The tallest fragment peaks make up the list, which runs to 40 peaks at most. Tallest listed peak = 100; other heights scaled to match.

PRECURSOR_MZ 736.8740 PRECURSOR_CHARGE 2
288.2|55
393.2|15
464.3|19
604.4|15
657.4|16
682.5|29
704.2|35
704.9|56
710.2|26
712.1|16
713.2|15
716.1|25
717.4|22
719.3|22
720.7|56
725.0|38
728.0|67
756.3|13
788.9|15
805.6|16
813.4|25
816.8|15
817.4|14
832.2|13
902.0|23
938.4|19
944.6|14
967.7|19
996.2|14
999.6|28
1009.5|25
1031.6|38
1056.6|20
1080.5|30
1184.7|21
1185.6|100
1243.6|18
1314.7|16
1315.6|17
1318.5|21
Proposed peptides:
1) (tmt)-YAAFMNEELR | 99%
Molecular formula: C63[13C]4H102N15[15N]O19S
Calculated monoisotopic mass: 1471.7332 Da
Explained intensity: 38%
Source protein: Isoform 2 of Septin-11 (SEPTIN11, Q9NVA2-2)
Position in protein: 15-24
Species: Homo sapiens
Assigned peaks: y2 +LR at 288.2, y7 at 938.4, y8 +A at 1009.5, y9 +A at 1080.5, b1 +(tmt)-Y at 393.2, b2 +A at 464.3, b4 +AF at 682.5, b5 +M at 813.4, b7 +NE at 1056.6, b8 +E at 1185.6, parent-H2O²⁺ at 728.0

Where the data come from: The sample under study is from Homo sapiens. Conditions of this sample: fraction: 5. The protease here was trypsin. Which instrument and fragmentation? Orbitrap Fusion Lumos and CID. Fragment masses are of low resolution, good to about 0.5 m/z.